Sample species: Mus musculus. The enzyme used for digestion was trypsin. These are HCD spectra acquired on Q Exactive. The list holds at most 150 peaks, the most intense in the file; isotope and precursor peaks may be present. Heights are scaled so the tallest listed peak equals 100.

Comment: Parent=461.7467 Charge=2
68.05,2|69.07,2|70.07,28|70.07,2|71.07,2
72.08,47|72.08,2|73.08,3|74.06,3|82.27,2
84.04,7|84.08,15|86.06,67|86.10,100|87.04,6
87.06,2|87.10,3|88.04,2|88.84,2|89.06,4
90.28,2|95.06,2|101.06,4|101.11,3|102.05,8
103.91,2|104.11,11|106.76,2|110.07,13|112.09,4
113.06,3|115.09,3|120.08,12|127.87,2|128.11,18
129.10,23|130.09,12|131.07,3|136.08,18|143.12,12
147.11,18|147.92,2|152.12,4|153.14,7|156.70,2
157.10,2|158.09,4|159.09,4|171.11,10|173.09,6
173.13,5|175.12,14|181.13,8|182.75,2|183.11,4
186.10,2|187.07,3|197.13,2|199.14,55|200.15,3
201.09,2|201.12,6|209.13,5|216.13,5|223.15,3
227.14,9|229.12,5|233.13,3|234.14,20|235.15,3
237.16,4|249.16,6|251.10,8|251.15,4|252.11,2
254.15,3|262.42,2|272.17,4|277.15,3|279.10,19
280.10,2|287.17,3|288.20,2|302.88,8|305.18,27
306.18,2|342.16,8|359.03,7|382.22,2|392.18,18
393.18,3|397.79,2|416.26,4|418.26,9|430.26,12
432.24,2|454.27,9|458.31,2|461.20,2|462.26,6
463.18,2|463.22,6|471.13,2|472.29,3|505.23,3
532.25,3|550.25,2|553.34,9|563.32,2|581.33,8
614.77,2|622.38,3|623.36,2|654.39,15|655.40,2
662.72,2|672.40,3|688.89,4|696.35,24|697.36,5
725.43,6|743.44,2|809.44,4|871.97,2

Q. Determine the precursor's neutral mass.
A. Neutral mass: 921.479 Da; formula: (m/z − 1.00728) × 2.

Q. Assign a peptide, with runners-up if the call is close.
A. {"[Acetyl]-ALDYIASK": "good, 90%"}

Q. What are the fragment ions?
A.
m/z 147.11: y1
m/z 234.14: y2
m/z 305.18: y3
m/z 418.26: y4
m/z 581.33: y5
m/z 696.35: y6
m/z 809.44: y7
m/z 227.14: b2
m/z 342.16: b3
m/z 505.23: b4
m/z 129.10: y1-H2O
m/z 130.09: y1-NH3
m/z 216.13: y2-H2O
m/z 287.17: y3-H2O
m/z 201.12: y4-NH3(2+)
m/z 563.32: y5-H2O
m/z 209.13: b2-H2O
m/z 86.06: a1
m/z 199.14: a2
m/z 229.12: internal LD
m/z 249.16: internal YI-CO
m/z 251.10: internal DY-CO
m/z 277.15: internal YI
m/z 279.10: internal DY
m/z 392.18: internal LDY
m/z 463.22: internal DYIA
m/z 84.08: immonium K-NH3
m/z 86.10: immonium L/I
m/z 88.04: immonium D
m/z 101.11: immonium K
m/z 136.08: immonium Y
m/z 87.10: immonium L/I+i
m/z 200.15: a2+i
m/z 235.15: y2+i
m/z 252.11: internal DY-CO+i
m/z 280.10: internal DY+i
m/z 306.18: y3+i
m/z 393.18: internal LDY+i
m/z 697.36: y6+i

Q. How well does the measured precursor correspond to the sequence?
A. The error is -2.1 ppm relative to the theoretical m/z of 461.7477.

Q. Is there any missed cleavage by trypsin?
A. No, none.